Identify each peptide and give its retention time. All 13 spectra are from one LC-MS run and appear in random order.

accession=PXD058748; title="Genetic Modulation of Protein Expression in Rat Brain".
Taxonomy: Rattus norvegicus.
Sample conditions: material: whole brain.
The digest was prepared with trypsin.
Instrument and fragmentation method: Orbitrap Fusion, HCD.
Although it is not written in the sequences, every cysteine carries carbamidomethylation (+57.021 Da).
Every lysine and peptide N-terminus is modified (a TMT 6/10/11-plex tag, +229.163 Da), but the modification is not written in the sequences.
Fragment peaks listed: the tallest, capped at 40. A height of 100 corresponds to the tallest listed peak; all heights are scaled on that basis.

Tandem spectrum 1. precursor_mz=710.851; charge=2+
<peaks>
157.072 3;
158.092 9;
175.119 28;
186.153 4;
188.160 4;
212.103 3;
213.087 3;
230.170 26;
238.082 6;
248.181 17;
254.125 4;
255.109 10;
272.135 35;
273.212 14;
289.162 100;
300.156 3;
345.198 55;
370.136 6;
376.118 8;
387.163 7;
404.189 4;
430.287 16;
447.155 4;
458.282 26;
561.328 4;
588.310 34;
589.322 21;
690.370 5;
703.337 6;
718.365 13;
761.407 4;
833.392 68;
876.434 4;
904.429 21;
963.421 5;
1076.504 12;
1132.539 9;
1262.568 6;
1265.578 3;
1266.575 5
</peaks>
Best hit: DIMEDAIDNR
Probability: 99%
Annotation: y1-NH3 158.092 | y1 175.119 | tag ion 230.170 | y2-NH3 272.135 | y2 289.162 | internal DAI 300.156 | b1 345.198 | internal MED 376.118 | y3-NH3 387.163 | y3 404.189 | a2 430.287 | internal MEDA 447.155 | b2 458.282 | a3 561.328 | y5 588.310 | b3 589.322 | a4 690.370 | y6 703.337 | b4 718.365 | b5 833.392 | a6 876.434 | b6 904.429 | y8 963.421 | y9 1076.504 | b8 1132.539
RT (min): 33.4

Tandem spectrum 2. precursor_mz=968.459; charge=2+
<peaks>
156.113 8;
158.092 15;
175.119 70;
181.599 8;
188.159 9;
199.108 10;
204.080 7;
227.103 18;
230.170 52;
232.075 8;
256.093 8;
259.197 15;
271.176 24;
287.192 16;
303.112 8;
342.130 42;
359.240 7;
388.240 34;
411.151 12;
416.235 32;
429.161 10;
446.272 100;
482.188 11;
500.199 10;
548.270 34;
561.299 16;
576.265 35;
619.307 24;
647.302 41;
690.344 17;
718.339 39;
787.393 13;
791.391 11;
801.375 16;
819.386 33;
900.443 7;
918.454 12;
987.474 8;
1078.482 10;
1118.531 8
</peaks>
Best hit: GECAATVCAPEDSALR
Probability: 99%
Annotation: y1-NH3 158.092 | y1 175.119 | internal PE-CO 199.108 | internal CA-CO 204.080 | internal PE 227.103 | tag ion 230.170 | internal CA 232.075 | a1 259.197 | y2-NH3 271.176 | b1 287.192 | internal CAA 303.112 | internal PED 342.130 | y3 359.240 | a2 388.240 | b2 416.235 | internal PEDS 429.161 | y4 446.272 | internal PEDSA 500.199 | a3 548.270 | y5 561.299 | b3 576.265 | a4 619.307 | b4 647.302 | y6 690.344 | b5 718.339 | y7 787.393 | a6 791.391 | b6-H2O 801.375 | b6 819.386 | b7-H2O 900.443 | b7 918.454 | b8 1078.482
RT (min): 25.7

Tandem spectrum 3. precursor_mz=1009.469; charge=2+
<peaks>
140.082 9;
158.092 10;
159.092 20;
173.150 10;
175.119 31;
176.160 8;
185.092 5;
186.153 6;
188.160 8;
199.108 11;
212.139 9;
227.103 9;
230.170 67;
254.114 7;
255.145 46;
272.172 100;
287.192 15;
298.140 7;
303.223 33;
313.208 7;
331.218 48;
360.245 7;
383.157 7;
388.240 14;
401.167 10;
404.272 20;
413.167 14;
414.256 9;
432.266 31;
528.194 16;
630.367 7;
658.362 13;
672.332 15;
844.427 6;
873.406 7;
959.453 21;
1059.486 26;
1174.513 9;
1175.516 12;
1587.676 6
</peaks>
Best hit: TTPEADDWSNPSSEPR
Probability: 99%
Annotation: y1-NH3 158.092 | W immonium 159.092 | y1 175.119 | internal PS 185.092 | internal TP 199.108 | internal PE 227.103 | tag ion 230.170 | y2-NH3 255.145 | y2 272.172 | internal PEA 298.140 | a1 303.223 | b1 331.218 | internal PSSE 401.167 | a2 404.272 | internal PEAD 413.167 | b2-H2O 414.256 | b2 432.266 | internal PEADD 528.194 | a4 630.367 | b4 658.362 | y6 672.332 | b6 844.427 | y8 873.406 | b7 959.453 | y9 1059.486 | y10 1174.513 | y10 iso1 1175.516
RT (min): 25.7

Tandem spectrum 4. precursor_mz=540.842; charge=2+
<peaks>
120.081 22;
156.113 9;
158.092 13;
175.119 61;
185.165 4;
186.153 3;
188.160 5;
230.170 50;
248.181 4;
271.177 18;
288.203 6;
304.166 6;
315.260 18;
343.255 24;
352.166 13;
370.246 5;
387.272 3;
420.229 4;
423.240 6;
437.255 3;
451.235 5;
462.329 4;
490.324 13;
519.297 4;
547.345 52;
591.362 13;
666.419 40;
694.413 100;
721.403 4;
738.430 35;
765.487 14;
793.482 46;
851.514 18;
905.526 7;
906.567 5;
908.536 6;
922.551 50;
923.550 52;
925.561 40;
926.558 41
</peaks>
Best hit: LFGFVLR
Probability: 99%
Annotation: F immonium 120.081 | y1-NH3 158.092 | y1 175.119 | tag ion 230.170 | y2-NH3 271.177 | y2 288.203 | internal GFV 304.166 | a1 315.260 | b1 343.255 | internal FGF 352.166 | y3-NH3 370.246 | y3 387.272 | internal FGFV 451.235 | a2 462.329 | b2 490.324 | b3 547.345 | y5 591.362 | a4 666.419 | b4 694.413 | y6-NH3 721.403 | y6 738.430 | a5 765.487 | b5 793.482 | b6 906.567
RT (min): 54.1

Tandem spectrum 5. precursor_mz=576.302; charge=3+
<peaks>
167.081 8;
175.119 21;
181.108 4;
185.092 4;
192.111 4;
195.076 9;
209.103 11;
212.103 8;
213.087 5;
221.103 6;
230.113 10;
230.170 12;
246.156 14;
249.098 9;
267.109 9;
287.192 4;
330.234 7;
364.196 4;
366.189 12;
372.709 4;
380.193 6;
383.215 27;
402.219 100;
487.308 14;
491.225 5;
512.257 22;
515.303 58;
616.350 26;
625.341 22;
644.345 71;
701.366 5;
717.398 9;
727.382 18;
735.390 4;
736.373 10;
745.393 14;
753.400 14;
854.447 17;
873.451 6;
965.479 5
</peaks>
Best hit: GDLETQTQLEHAR
Probability: 99%
Annotation: y1 175.119 | internal HA-CO 181.108 | y3++ 192.111 | internal HA 209.103 | internal TQ-H2O 212.103 | internal TQ 230.113 | tag ion 230.170 | y2 246.156 | internal EH-H2O 249.098 | internal EH 267.109 | b1 287.192 | y3-NH3 366.189 | internal LEH 380.193 | y3 383.215 | b2 402.219 | a3 487.308 | y4 512.257 | b3 515.303 | a4 616.350 | y5 625.341 | b4 644.345 | a5 717.398 | b5-H2O 727.382 | y6-H2O 735.390 | y6-NH3 736.373 | b5 745.393 | y6 753.400 | y7 854.447 | b6 873.451 | y8-NH3 965.479
RT (min): 19.2

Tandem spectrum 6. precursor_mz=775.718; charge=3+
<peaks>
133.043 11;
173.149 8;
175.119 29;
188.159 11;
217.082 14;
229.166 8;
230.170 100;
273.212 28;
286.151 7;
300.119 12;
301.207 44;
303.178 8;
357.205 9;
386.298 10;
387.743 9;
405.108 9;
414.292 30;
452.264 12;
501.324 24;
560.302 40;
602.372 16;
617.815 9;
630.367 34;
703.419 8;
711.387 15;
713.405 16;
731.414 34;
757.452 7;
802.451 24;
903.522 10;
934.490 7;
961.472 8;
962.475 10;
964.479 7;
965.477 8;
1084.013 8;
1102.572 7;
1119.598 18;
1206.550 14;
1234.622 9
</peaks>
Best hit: ALSETACEDSEENKQR
Probability: 99%
Annotation: C(cam) immonium 133.043 | y1 175.119 | internal SE 217.082 | tag ion 230.170 | a1 273.212 | y2-NH3 286.151 | b1 301.207 | y2 303.178 | a2 386.298 | y4++ 387.743 | internal CED 405.108 | b2 414.292 | y5++ 452.264 | b3 501.324 | y7++ 560.302 | a4 602.372 | y8++ 617.815 | b4 630.367 | a5 703.419 | b5-H2O 713.405 | b5 731.414 | y4-NH3 757.452 | b6 802.451 | y5 903.522 | a7 934.490 | b7 962.475 | y7-NH3 1102.572 | y7 1119.598 | b9 1206.550 | y8 1234.622
RT (min): 18.4

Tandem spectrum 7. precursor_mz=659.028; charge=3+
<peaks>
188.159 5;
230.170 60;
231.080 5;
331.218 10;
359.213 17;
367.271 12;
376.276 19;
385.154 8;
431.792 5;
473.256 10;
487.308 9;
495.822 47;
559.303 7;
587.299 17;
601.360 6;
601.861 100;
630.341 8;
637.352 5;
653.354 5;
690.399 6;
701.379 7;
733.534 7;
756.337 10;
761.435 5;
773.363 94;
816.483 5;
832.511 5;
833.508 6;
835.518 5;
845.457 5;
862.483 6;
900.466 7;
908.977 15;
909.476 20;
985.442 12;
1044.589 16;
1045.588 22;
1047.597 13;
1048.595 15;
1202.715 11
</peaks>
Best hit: ENNADPDQEKK
Probability: 99%
Annotation: tag ion 230.170 | a1 331.218 | b1 359.213 | y2++ 367.271 | y1 376.276 | y3++ 431.792 | b2 473.256 | y4-NH3++ 487.308 | y4++ 495.822 | a3 559.303 | b3 587.299 | y6++ 601.861 | p-NH3+++ 653.354 | y2 733.534 | b5-NH3 756.337 | b5 773.363 | b7 985.442 | y6 1202.715
RT (min): 13.9

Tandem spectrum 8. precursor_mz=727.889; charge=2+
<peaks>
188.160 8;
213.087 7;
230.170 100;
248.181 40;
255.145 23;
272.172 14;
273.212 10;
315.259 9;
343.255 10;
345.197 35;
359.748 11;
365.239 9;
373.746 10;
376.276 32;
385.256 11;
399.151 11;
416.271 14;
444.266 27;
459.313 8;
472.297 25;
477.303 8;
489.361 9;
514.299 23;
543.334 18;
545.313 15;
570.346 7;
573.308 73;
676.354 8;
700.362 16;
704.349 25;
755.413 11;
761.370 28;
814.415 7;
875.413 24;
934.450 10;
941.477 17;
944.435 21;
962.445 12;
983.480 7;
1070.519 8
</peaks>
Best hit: LEAPDADELPR
Probability: 99%
Annotation: tag ion 230.170 | y2-NH3 255.145 | y2 272.172 | a1 315.259 | b1 343.255 | y3 385.256 | internal PDAD 399.151 | b2 472.297 | y4 514.299 | b3 543.334 | y6 700.362 | b5 755.413 | b7 941.477 | y9 983.480 | b8 1070.519
RT (min): 33.5

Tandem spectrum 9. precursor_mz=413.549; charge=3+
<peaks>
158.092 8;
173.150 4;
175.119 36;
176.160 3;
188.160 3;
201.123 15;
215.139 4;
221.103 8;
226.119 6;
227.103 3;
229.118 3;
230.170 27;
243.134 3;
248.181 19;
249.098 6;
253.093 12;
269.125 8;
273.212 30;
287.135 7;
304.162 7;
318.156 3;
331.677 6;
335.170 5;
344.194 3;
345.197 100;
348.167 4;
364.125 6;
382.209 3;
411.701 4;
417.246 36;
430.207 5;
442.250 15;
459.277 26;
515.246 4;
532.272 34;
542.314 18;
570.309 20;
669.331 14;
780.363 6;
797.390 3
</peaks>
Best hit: DPQHDLER
Probability: 99%
Annotation: y1-NH3 158.092 | y1 175.119 | internal DL-CO 201.123 | internal LE-CO 215.139 | internal PQ 226.119 | internal DL 229.118 | tag ion 230.170 | internal LE 243.134 | internal HD 253.093 | y2-NH3 287.135 | y2 304.162 | y5++ 335.170 | b1 345.197 | b5++ 411.701 | y3 417.246 | b2 442.250 | y4-NH3 515.246 | y4 532.272 | a3 542.314 | b3 570.309 | y5 669.331 | y6-NH3 780.363 | y6 797.390
RT (min): 12.5

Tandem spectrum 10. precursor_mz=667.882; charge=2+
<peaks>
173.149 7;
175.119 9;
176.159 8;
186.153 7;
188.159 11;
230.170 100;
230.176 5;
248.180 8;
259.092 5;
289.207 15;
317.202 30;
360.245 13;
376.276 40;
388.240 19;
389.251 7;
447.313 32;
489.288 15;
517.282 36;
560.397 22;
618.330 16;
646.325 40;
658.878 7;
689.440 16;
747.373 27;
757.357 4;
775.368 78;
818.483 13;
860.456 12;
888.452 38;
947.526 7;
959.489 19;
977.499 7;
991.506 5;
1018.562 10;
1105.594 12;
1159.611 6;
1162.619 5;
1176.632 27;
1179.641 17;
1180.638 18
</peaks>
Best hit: SAEEELAK
Probability: 99%
Annotation: tag ion 230.170 | internal EE 259.092 | a1 289.207 | b1 317.202 | a2 360.245 | y1 376.276 | b2 388.240 | y2 447.313 | a3 489.288 | b3 517.282 | y3 560.397 | a4 618.330 | b4 646.325 | p-H2O++ 658.878 | y4 689.440 | a5 747.373 | b5-H2O 757.357 | b5 775.368 | y5 818.483 | a6 860.456 | b6 888.452 | y6 947.526 | b7 959.489 | y7 1018.562
RT (min): 21.8

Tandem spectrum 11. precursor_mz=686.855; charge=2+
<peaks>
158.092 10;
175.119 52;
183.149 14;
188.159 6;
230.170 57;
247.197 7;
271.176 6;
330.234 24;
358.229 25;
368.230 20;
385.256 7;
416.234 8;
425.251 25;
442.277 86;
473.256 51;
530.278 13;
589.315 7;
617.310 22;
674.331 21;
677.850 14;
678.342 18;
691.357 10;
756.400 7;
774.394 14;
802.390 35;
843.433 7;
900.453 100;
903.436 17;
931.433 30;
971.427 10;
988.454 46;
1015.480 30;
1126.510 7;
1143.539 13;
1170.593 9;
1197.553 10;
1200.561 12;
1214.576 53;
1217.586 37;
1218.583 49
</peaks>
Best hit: QDGSGQEGPLR
Probability: 99%
Annotation: y1-NH3 158.092 | y1 175.119 | tag ion 230.170 | y2-NH3 271.176 | a1 330.234 | b1 358.229 | y3-NH3 368.230 | y3 385.256 | y4-NH3 425.251 | y4 442.277 | b2 473.256 | b3 530.278 | a4 589.315 | b4 617.310 | b5 674.331 | p-H2O++ 677.850 | p-NH3++ 678.342 | y7 756.400 | a6 774.394 | b6 802.390 | y8 843.433 | y9 900.453 | a7 903.436 | b7 931.433 | b8-NH3 971.427 | b8 988.454 | y10 1015.480
RT (min): 13.8

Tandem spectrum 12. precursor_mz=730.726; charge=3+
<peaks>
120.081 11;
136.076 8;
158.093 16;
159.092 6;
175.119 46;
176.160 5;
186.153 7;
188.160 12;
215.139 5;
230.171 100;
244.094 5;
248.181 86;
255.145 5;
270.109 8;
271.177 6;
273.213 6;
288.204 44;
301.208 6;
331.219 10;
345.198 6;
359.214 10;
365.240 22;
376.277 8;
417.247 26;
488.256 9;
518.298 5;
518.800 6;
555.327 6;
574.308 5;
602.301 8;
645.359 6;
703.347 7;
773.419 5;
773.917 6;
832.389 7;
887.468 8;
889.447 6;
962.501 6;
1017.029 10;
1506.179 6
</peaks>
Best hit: EENETLKNEIDELR
Probability: 98%
Annotation: y1-NH3 158.093 | y1 175.119 | tag ion 230.171 | y2-NH3 271.177 | y2 288.204 | a1 331.219 | b1 359.214 | y3 417.247 | b2 488.256 | a3 574.308 | b3 602.301 | y5 645.359 | b9++ 773.419 | b9++ iso1 773.917 | b5 832.389 | b11++ 887.468
RT (min): 38.3

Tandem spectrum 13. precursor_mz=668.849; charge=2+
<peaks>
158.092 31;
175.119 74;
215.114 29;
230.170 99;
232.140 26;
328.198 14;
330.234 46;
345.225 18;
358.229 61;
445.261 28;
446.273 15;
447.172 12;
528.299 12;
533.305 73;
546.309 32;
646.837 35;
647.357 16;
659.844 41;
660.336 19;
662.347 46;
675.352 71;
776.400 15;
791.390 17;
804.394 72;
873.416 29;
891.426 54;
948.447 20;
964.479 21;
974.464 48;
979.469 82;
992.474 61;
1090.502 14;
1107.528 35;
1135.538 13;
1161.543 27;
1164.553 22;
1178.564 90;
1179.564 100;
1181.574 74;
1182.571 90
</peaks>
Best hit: QSTEESTIGR
Probability: 99%
Annotation: y1-NH3 158.092 | y1 175.119 | y2-NH3 215.114 | tag ion 230.170 | y2 232.140 | y3-NH3 328.198 | a1 330.234 | y3 345.225 | b1 358.229 | b2 445.261 | y4 446.273 | internal STEE 447.172 | b3-H2O 528.299 | y5 533.305 | b3 546.309 | a4 647.357 | p-H2O++ 659.844 | p-NH3++ 660.336 | y6 662.347 | b4 675.352 | a5 776.400 | y7 791.390 | b5 804.394 | b6-H2O 873.416 | b6 891.426 | a7 964.479 | b7-H2O 974.464 | y9 979.469 | b7 992.474
RT (min): 12.8